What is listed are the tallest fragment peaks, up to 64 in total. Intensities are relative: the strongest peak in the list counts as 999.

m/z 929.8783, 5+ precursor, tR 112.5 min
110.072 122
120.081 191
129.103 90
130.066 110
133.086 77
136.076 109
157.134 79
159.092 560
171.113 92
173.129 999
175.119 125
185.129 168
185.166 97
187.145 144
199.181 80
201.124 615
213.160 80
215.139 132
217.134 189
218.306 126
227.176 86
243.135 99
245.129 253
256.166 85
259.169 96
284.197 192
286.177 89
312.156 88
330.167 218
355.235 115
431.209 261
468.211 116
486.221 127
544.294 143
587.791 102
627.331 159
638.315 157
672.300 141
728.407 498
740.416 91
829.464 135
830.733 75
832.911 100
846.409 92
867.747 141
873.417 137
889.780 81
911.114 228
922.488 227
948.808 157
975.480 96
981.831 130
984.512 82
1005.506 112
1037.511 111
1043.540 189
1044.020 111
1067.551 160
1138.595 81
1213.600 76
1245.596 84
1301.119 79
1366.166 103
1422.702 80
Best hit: SLESSWPFWLTLALAVILQNM[Oxidation]AAHWVFLETHDGHPQLTNR (90%)
Formula: C215H318N56O58S
Calculated monoisotopic mass: 4644.3376 Da
Mass error: +3.8 ppm
Bond coverage: 17 of 39
Source protein: Receptor for retinol uptake STRA6 (STRA6, Q9BX79)
Taxon: Homo sapiens
Measured neutral mass: 4644.355 Da
Assignments: Imm-H = 110.072, Imm-F = 120.081, internal LA-CO = 157.134, Imm-W = 159.092, internal AV = 171.113, a2 = 173.129, y1 = 175.119, internal LA = 185.129, internal VI-CO = 185.166, internal LT-CO = 187.145, internal IL-CO = 199.181, b2 = 201.124, internal VI = 213.160, internal LT = 215.139, internal PF-CO = 217.134, internal IL = 227.176, internal LE = 243.135, internal PF = 245.129, internal ALA = 256.166, internal LAV = 284.197, internal TLA = 286.177, b3-H2O = 312.156, b3 = 330.167, internal ILQ = 355.235, internal WPF = 431.209, b5-H2O = 486.221, internal PFWL = 544.294, y10²⁺ = 587.791, y11²⁺ = 638.315, b6-H2O = 672.300, y6 = 728.407, y21³⁺ = 830.733, y14²⁺ = 832.911, y22³⁺ = 873.417, y23³⁺ = 911.114, y8 = 922.488, y24³⁺ = 948.808, y16²⁺ = 975.480, y25³⁺ = 981.831, y26³⁺ = 1005.506, y9 = 1037.511, y17²⁺ = 1044.020, y21-CH4SO²⁺ = 1213.600, y21²⁺ = 1245.596, y22-NH3²⁺ = 1301.119, y23²⁺ = 1366.166, y24²⁺ = 1422.702

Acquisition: Sampled organism(s): Homo sapiens. The digestion used trypsin. Instrument = Q Exactive; fragmentation = HCD.